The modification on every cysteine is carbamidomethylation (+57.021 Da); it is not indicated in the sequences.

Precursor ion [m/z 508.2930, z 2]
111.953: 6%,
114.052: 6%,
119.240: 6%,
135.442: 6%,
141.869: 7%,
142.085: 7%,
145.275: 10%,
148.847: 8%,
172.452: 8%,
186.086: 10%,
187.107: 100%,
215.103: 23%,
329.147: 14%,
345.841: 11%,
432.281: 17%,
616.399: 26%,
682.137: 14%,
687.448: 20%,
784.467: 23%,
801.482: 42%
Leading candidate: not identified

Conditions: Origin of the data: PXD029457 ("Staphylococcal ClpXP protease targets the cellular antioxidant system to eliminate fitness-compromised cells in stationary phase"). The sample under study is from Staphylococcus aureus. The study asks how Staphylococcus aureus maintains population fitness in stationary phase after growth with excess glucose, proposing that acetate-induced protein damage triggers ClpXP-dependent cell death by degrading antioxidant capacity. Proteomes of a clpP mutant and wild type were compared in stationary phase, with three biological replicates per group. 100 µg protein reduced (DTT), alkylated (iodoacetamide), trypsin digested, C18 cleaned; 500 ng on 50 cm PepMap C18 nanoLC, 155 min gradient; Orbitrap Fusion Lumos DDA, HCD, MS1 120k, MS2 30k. Protein digestion was performed with trypsin. Note that the instrument was Orbitrap Fusion Lumos.